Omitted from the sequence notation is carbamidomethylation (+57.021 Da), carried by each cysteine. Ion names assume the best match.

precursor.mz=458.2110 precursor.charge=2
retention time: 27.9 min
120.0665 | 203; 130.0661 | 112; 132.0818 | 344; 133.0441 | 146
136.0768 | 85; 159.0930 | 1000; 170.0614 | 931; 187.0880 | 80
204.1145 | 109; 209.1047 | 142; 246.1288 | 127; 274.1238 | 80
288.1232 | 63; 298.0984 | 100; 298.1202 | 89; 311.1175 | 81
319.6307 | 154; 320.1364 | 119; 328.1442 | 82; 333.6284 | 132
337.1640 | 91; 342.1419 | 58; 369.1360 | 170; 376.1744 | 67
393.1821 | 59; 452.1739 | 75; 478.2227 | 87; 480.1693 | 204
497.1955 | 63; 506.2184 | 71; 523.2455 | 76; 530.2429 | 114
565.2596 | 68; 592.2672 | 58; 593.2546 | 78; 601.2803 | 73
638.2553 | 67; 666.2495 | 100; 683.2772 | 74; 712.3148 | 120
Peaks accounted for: y1 at 120.07, Imm-C(cam) at 133.04, Imm-W at 159.09, b2-NH3 at 298.12, b5-NH3++ at 333.63, QAH internal at 337.16, b5++ at 342.14, AHC internal at 369.14, y3 at 393.18, QAHC internal at 497.20, b4-NH3 at 506.22, b4 at 523.25, y4 at 530.24, y5 at 601.28, b5-NH3 at 666.25, b5 at 683.28, y6-NH3 at 712.31
Top hit: WQAHCLT, 0.99
Modifications: only the fixed ones; Chemical formula: C40H58N12O11S; Calculated mass: 914.4069 Da; Peptide ends: one end was not made by the enzyme; Order not shown by the fragments: W1-Q2

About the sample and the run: The protease used was trypsin. How were the spectra acquired? On Orbitrap Exploris 480, using HCD.